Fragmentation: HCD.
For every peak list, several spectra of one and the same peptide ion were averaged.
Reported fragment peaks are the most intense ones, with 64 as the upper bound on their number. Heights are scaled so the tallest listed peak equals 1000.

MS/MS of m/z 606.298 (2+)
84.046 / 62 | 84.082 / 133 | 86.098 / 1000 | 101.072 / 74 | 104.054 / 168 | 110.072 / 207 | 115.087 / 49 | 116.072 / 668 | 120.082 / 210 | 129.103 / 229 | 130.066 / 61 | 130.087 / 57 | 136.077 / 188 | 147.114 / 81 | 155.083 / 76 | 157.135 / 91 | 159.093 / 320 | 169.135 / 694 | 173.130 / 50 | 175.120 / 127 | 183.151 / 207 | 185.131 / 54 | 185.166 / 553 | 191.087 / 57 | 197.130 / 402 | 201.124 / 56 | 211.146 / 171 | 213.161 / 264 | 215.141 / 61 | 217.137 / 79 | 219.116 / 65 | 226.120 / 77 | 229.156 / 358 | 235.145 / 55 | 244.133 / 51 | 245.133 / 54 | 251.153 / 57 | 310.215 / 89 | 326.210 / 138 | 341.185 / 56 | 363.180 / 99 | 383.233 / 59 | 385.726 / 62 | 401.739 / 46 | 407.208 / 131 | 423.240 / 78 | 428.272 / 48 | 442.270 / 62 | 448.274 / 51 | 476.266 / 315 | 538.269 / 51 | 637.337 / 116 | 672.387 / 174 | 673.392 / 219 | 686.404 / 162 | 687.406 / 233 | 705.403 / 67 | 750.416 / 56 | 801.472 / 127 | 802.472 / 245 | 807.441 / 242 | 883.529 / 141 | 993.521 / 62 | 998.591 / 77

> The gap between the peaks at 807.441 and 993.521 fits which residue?
The gap is 186.080, which matches tryptophan (W), residue mass 186.079.

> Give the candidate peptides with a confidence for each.
MSWGLVDTFR
Probability: 0.99
Runners-up: -

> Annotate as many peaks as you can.
175.120 is y1 | 423.240 is y3 | 538.269 is y4 | 637.337 is y5 | 750.416 is y6 | 807.441 is y7 | 993.521 is y8 | 191.087 is a2 | 86.098 is immonium L/I | 104.054 is immonium M | 120.082 is immonium F | 159.093 is immonium W